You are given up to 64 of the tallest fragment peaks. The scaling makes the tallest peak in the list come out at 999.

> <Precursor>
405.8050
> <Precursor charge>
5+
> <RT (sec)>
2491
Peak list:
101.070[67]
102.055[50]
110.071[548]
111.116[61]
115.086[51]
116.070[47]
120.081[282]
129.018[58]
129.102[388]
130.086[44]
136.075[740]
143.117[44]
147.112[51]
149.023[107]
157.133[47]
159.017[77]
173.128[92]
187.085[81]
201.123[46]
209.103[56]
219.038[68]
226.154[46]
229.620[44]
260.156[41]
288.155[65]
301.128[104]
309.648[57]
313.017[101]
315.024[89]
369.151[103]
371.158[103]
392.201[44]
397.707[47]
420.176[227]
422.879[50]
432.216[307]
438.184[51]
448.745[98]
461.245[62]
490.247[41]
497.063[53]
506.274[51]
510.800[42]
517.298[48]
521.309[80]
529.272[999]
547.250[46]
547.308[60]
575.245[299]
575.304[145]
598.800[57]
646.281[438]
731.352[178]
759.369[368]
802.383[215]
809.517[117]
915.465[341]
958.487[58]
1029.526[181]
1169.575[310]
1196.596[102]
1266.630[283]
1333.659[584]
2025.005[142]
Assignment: HYHHALPPSRHYPGREA
Estimated confidence: 0.99
Runners-up: -
Chemical formula: C91H129N31O23 | Calculated mass: 2023.9878 Da | Precursor error: +0.4 ppm | Cleavages seen: 10 of 16
Peak annotations: 432.216 -> y4, 529.272 -> y5, 1169.575 -> y10, 1266.630 -> y11, 422.879 -> y11^3, 301.128 -> b2, 438.184 -> b3, 575.245 -> b4, 646.281 -> b5, 759.369 -> b6, 1196.596 -> b10, 598.800 -> b10^2, 1333.659 -> b11, 420.176 -> b3-H2O, 547.250 -> a4, 209.103 -> internal HA, 575.304 -> internal PPSRH, 102.055 -> E immonium, 110.071 -> H immonium, 136.075 -> Y immonium

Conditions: The study covers Homo sapiens and Mus musculus. No protease was added before measurement. Acquisition was done on Q Exactive.